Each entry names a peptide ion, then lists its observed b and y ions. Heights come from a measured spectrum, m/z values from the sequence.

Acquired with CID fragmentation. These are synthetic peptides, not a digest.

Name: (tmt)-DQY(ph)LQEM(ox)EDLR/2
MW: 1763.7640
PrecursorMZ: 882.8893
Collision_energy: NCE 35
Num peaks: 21
288.203 100 y2+
345.197 40 b1+
403.230 11 y3+
404.679 2 y6++
473.256 11 b2+
532.273 8 y4+
679.308 20 y5+
710.794 1 y10++
716.285 17 b3+
808.351 24 y6+
829.369 39 b4+
936.409 7 y7+
957.428 35 b5+
1049.493 9 y8+
1086.471 55 b6+
1233.506 8 b7+
1292.523 4 y9+
1362.549 12 b8+
1420.581 6 y10+
1477.576 87 b9+
1590.660 12 b10+

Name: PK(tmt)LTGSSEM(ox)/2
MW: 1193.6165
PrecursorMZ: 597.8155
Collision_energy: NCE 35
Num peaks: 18
295.096 8 y2+
363.739 4 b5++
382.128 12 y3+
407.255 5 b6++
450.771 10 b7++
455.318 14 b2+
469.160 7 y4+
515.293 100 b8++
526.181 14 y5+
549.289 5 y8++
568.402 33 b3+
627.229 12 y6+
669.450 27 b4+
726.471 15 b5+
740.313 14 y7+
813.503 22 b6+
900.535 19 b7+
1029.578 30 b8+

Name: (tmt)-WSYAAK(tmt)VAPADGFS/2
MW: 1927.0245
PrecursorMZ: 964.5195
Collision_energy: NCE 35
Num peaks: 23
416.250 2 b1+
503.282 2 b2+
593.257 9 y6+
631.851 3 y11++
632.876 14 b7++
664.294 4 y7+
666.345 3 b3+
668.395 28 b8++
716.921 2 b9++
737.382 5 b4+
752.440 7 b10++
808.419 5 b5+
809.953 100 b11++
838.464 10 b12++
911.998 17 b13++
1120.620 3 y9+
1165.677 7 b6+
1191.657 3 y10+
1262.694 3 y11+
1264.745 12 b7+
1335.782 21 b8+
1425.758 2 y12+
1512.790 4 y13+

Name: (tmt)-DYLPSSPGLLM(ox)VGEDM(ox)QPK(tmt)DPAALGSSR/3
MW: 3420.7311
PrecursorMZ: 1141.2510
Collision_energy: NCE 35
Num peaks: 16
345.197 4 b1+
508.260 8 b2+
621.345 19 b3+
664.380 8 y11++
758.416 96 y8+
801.927 15 y13++
873.442 4 y9+
892.461 8 b6+
1265.646 8 y22++
1272.704 4 b10+
1327.753 8 y11+
1332.669 100 b20++
1401.204 35 y25++
1457.746 4 y26++
1539.278 8 y27++
1819.899 8 b15+

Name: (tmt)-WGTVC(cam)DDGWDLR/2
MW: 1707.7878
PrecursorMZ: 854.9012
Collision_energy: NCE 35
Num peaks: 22
288.203 49 y2+
403.230 2 y3+
416.250 7 b1+
473.271 4 b2+
574.319 6 b3+
589.309 2 y4+
646.331 71 y5+
647.280 11 y11++
673.387 10 b4+
761.358 41 y6+
833.418 31 b5+
876.385 3 y7+
948.445 49 b6+
1036.415 8 y8+
1063.472 87 b7+
1120.493 4 b8+
1135.484 5 y9+
1236.531 3 y10+
1293.553 15 y11+
1306.572 6 b9+
1421.599 100 b10+
1534.683 7 b11+

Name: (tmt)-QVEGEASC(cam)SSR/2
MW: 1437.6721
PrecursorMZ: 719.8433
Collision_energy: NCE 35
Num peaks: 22
262.151 3 y2+
334.145 1 y6++
349.183 5 y3+
358.229 69 b1+
457.297 39 b2+
491.698 2 y9++
509.214 7 y4+
541.233 2 y10++
586.340 73 b3+
596.246 13 y5+
643.361 18 b4+
667.283 75 y6+
772.404 79 b5+
796.325 7 y7+
843.441 32 b6+
853.347 100 y8+
930.473 28 b7+
982.389 63 y9+
1081.458 85 y10+
1090.504 12 b8+
1177.536 9 b9+
1264.568 15 b10+